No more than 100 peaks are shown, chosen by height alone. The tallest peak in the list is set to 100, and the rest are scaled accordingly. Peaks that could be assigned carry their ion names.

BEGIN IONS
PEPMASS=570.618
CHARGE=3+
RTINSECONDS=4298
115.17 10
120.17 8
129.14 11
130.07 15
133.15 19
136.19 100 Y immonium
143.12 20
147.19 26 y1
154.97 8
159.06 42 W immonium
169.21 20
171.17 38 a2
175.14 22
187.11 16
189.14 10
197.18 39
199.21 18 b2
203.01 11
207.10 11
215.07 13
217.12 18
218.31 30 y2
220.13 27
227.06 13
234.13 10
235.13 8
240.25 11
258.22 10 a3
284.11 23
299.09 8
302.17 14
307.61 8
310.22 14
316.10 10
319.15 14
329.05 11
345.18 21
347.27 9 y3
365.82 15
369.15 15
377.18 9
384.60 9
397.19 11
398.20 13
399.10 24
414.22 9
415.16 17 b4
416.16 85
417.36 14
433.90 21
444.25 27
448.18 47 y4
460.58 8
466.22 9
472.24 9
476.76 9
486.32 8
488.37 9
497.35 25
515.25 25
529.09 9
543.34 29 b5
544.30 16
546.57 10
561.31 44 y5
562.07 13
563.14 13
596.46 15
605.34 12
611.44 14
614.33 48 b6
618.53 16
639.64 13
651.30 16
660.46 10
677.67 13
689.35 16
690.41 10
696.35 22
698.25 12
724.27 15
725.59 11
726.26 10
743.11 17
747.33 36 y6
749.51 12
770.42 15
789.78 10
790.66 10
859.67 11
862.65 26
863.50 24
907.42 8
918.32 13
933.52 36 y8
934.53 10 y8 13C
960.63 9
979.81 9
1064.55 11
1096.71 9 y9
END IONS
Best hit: VVSEQAYADWLTEAK - 0.99
Molecular formula: C77H116N18O26; Matched intensity: 31%; Bond coverage: 11 of 14; From protein: Cytochrome c oxidase subunit 2 (Mchl_3587, B7KVJ9); Protein positions: 249-263; Species: Methylorubrum extorquens; Measured neutral mass: 1708.832 Da

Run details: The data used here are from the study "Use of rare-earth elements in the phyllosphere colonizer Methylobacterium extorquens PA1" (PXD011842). Source species: Methylorubrum extorquens PA1. Conditions of this sample: strain: PA1; material: bacterial cells. Digestion was done with trypsin. Instrument = Orbitrap Fusion; fragmentation = HCD. MS2 resolution: low (0.5 m/z tolerance).